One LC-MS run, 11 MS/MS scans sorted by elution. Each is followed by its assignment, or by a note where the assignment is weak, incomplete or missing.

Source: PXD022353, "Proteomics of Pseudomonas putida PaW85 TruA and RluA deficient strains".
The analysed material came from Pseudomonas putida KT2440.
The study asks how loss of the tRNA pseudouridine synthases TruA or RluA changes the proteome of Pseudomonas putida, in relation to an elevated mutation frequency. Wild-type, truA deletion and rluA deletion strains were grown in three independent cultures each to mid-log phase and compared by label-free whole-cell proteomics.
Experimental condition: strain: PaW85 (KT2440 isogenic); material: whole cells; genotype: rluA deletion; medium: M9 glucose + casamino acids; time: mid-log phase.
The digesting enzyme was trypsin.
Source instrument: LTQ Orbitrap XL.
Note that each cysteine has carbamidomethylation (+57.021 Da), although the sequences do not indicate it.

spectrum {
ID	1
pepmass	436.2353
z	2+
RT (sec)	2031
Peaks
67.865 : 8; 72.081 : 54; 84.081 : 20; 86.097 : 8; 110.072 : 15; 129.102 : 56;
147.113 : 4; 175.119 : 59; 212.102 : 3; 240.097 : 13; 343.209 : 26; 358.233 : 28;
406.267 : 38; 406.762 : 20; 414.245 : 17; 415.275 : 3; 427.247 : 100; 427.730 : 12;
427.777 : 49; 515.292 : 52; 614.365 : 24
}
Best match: QEVTAPAR - 0.95
PTMs: none; Mass error: +0.1 ppm
Peak annotations: {"immonium V": 72.081, "y1": 175.119, "b2-18": 240.097, "y3": 343.209, "y4": 414.245, "y5": 515.292, "y6": 614.365}

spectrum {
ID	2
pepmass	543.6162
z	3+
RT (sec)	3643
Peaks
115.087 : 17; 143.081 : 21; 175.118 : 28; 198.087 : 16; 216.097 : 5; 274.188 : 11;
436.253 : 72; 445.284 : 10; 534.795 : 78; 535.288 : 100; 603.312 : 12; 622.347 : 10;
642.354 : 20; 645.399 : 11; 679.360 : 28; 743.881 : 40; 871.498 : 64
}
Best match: AAENAARDKVEAEVR - 0.90
PTMs: none; Mass error: -0.6 ppm
Peak annotations: {"a2": 115.087, "b2": 143.081, "y1": 175.118, "y2": 274.188, "y5": 603.312, "y11^2+": 622.347, "y12^2+": 679.360, "y13^2+": 743.881}

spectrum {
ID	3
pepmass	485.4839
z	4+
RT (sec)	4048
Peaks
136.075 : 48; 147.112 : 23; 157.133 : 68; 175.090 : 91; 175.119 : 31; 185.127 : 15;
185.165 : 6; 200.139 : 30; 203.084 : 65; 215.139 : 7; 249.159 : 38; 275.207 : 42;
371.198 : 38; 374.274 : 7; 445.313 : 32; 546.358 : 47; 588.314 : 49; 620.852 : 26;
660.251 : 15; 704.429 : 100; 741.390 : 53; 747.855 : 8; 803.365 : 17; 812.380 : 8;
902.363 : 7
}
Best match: unassigned

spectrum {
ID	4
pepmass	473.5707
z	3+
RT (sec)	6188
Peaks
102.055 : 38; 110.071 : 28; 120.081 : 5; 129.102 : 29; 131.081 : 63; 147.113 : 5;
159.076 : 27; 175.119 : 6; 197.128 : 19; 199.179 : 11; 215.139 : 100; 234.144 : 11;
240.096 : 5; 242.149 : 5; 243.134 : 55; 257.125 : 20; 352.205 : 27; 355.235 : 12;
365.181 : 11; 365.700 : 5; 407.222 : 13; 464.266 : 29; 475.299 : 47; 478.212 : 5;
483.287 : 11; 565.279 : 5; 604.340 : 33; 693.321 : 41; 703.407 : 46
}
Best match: QLAGLQDNGDM[+15.9949]IK - 0.60; else TGDKGETGLGDGRR - 0.10
More than one sequence is compatible with the scan.
Peak annotations for the leading candidate: {"y1-18": 129.102, "y1": 147.113, "b2": 242.149, "b5": 483.287, "y6": 693.321}

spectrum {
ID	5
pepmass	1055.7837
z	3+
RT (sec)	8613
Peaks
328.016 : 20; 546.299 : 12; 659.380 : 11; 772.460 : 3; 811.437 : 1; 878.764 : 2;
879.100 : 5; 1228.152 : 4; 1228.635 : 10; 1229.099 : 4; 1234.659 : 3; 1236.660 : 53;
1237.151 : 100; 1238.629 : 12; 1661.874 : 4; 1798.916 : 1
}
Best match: unassigned

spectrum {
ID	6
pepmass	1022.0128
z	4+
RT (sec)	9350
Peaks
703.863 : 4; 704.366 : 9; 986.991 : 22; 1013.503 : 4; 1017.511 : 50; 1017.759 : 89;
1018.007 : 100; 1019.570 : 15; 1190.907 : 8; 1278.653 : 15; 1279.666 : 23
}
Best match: not identified

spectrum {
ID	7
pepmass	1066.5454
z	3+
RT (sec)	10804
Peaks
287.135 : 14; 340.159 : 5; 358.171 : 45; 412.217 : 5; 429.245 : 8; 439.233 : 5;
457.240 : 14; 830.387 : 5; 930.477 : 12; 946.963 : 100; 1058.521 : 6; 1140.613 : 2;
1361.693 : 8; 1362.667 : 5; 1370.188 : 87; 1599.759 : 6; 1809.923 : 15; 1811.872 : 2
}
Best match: unassigned

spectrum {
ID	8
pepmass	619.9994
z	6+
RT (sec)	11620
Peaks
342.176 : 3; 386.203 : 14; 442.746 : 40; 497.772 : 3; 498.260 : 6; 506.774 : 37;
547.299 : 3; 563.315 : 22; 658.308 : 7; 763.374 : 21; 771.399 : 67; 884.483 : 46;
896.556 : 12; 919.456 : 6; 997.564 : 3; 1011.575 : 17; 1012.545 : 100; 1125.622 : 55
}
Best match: no confident match

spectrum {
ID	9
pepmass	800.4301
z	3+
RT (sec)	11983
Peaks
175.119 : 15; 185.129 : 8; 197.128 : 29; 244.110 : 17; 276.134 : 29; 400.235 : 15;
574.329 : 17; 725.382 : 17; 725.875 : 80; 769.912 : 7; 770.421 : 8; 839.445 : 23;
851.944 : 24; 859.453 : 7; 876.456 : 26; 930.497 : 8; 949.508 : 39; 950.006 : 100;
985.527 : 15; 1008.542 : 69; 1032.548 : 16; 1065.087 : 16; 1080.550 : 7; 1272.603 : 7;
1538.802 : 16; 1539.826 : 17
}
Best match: none found

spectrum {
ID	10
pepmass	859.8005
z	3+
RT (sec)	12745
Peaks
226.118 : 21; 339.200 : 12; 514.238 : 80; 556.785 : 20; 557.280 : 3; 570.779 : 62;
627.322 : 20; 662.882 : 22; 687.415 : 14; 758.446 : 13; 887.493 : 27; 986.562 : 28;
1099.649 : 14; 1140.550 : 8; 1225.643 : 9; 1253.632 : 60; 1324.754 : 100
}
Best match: HRYEVNNNLLPQLVEAGLVVSGR - 0.90
PTMs: none; Mass error: -1.0 ppm
Peak annotations: {"int PQ": 226.118, "int LPQ": 339.200, "b8^2+": 514.238, "b9^2+": 570.779, "b10^2+": 627.322, "y13^2+": 662.882, "y7": 687.415, "y8": 758.446, "y9": 887.493, "y10": 986.562, "y11": 1099.649, "b9": 1140.550, "a10": 1225.643, "b10": 1253.632, "y13": 1324.754}

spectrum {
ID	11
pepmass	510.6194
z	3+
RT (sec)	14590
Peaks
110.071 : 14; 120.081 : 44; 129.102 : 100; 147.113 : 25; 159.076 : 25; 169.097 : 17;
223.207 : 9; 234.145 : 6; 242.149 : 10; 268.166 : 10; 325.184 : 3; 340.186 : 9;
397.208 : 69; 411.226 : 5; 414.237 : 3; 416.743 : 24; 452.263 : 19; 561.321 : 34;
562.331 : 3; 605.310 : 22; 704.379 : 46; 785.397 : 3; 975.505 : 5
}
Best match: unknown